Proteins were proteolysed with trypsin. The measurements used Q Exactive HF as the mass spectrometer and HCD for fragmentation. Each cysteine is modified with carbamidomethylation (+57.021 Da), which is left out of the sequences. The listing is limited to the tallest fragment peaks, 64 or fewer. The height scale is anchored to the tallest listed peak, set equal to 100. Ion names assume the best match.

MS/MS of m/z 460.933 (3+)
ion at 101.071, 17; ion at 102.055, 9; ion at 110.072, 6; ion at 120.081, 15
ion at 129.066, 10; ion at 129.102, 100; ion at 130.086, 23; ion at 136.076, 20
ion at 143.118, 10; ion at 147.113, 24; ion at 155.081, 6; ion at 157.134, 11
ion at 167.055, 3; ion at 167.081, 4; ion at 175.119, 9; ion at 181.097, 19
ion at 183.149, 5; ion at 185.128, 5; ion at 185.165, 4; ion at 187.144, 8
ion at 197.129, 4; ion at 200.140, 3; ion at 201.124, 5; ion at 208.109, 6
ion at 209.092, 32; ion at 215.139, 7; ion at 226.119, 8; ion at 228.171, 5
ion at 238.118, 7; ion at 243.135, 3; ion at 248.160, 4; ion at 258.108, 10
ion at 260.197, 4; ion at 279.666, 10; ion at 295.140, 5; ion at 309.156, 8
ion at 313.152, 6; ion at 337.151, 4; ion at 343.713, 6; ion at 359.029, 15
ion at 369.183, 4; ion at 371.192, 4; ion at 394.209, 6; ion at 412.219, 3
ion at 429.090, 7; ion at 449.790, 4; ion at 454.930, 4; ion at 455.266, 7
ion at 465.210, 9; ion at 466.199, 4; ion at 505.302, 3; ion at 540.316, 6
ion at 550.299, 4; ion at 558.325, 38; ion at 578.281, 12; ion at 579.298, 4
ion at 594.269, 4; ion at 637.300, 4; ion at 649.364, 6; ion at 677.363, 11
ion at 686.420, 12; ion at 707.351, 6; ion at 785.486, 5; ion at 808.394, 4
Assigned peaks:
101.071  a1+
102.055  imm E
129.102  y1-H2O+
130.086  y1-NH3+
147.113  y1+
208.109  b2-H2O+
209.092  b2-NH3+
226.119  b2+
228.171  y2-H2O+
258.108  int GAE
279.666  y6++
313.152  int PGAS
337.151  b4-NH3+
343.713  y7++
371.192  int GAEL
412.219  int PGASV
449.790  y9++
454.930  precursor-H2O+++
455.266  precursor-H2O+++ 13C
465.210  b5-H2O+
505.302  y10-H2O++
540.316  y6-H2O+
558.325  y6+
677.363  b7-H2O+
686.420  y7+
785.486  y8+
Peptide: QPGAELVKPGASVK
Confidence in the match: 0.90
Mods: none
Calculated monoisotopic mass: 1379.7773 Da
Explained intensity: 58%
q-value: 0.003
Order not fixed by the main ion series: Q1-P2, G3-E5, P9-V13